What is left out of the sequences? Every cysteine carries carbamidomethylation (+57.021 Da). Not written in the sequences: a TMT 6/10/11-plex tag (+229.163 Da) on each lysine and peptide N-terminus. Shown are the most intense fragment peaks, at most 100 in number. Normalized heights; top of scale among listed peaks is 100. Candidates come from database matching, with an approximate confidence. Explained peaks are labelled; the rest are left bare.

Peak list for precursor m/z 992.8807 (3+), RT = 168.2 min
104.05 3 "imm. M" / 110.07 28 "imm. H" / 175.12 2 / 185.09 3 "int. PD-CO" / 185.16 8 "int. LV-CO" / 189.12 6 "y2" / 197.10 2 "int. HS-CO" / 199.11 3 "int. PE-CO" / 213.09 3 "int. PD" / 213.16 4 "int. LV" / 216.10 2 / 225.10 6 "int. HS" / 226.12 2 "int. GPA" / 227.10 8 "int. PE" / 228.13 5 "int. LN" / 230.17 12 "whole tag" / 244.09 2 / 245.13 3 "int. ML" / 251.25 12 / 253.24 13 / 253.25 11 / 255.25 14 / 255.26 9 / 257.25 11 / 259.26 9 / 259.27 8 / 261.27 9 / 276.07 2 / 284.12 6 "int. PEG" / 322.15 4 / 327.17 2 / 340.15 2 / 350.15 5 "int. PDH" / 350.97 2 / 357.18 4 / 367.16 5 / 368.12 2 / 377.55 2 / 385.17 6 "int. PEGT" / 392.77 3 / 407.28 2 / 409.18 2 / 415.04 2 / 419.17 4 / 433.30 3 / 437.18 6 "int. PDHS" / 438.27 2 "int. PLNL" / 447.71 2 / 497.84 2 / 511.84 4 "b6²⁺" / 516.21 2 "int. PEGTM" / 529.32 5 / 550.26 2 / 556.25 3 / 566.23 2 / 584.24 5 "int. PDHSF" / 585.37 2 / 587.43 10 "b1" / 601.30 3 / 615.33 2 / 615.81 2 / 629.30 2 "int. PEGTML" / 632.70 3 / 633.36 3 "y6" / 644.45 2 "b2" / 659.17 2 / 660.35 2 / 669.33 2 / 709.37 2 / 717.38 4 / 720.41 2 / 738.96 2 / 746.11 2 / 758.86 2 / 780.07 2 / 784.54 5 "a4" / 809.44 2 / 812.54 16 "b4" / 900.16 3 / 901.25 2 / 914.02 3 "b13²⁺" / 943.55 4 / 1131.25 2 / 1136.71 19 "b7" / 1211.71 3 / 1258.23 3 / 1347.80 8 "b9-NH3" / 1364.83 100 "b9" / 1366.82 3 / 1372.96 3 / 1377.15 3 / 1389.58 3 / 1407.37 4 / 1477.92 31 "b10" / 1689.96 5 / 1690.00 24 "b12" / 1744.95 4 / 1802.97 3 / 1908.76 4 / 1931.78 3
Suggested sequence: KGPAPLNLDIPDHSFPEGTMLVIG (confidence 90%)
Elemental formula: C130[13C]8H220N30[15N]2O38S | Explained intensity: 59% | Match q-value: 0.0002 | Source protein: Ubiquinol-cytochrome c reductase iron-sulfur subunit (MGAL_10B082079, A0A8B6CGQ6) | Residues: 294-317 | Taxon: Mytilus galloprovincialis | Order taken from the database: P3-A4, P5-L6, L8-D9, P11-D12, S14-G18, T19-V22, I23-G24

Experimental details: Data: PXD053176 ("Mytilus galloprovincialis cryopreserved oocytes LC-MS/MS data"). The sample is from Mytilus galloprovincialis. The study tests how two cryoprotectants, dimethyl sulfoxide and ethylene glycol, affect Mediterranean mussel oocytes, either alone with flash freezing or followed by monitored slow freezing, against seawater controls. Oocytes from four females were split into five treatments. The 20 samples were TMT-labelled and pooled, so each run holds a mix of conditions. Sample details: material: oocytes; multiplexed conditions: seawater control, DMSO 1.5 M, ethylene glycol 1.5 M, each cryoprotectant with flash freezing or monitored slow freezing; fraction: 5. The digesting enzyme was trypsin. The peptides were measured on LTQ Orbitrap Elite.